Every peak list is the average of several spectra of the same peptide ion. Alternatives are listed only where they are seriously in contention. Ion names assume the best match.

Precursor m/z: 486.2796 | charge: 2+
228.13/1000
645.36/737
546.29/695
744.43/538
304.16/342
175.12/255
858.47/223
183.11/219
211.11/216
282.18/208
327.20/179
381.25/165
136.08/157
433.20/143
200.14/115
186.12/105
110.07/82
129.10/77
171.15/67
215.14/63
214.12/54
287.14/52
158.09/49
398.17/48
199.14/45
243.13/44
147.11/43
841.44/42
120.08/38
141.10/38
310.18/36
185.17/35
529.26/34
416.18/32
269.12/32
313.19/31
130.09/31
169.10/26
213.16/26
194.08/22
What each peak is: {"y1": 175.12, "y2": 304.16, "y3": 433.20, "y4": 546.29, "y5": 645.36, "y6": 744.43, "y7": 858.47, "b2": 228.13, "b3": 327.20, "y1-NH3": 158.09, "y2-NH3": 287.14, "y3-NH3": 416.18, "y4-NH3": 529.26, "y7-NH3": 841.44, "b2-NH3": 211.11, "b3-NH3": 310.18, "a2": 200.14, "VV-CO internal": 171.15, "VI-CO internal": 185.17, "NV-CO internal": 186.12, "VV internal": 199.14, "VI internal": 213.16, "NV internal": 214.12, "IE-CO internal": 215.14, "IE internal": 243.13, "NVV internal": 313.19}
Candidate: LNVVIEER (very high)
Formula: C42H74N12O14
Cleavages seen: 7 of 7

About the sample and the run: This sample is of Escherichia coli origin. MS2 fragmentation method: HCD.